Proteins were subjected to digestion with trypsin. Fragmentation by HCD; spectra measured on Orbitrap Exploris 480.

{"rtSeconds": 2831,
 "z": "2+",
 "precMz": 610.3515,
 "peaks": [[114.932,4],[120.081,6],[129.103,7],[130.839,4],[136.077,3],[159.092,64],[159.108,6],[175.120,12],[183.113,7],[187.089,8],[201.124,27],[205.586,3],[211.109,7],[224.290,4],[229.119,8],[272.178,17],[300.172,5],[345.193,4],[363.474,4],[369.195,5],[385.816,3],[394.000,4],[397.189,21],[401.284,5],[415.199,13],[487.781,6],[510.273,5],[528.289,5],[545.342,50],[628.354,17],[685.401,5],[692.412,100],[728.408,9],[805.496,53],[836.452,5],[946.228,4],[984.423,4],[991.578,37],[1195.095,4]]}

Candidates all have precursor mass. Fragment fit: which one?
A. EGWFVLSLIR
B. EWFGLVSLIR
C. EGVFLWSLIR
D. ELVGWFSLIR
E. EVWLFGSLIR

Choice E (EVWLFGSLIR). The counts of b and y ions that match are 2 for A, 2 for B, 2 for C, 2 for D and 9 for E.

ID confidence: probable, 90%
Peaks accounted for: 120.08 Imm-F; 159.09 Imm-W; 175.12 y1; 201.12 a2; 211.11 b2-H2O; 229.12 b2; 272.18 int(WL-CO); 300.17 int(WL); 397.19 b3-H2O; 401.28 y3; 415.20 b3; 487.78 y8-NH3^2; 510.27 b4-H2O; 528.29 b4; 545.34 y5; 692.41 y6; 805.50 y7; 991.58 y8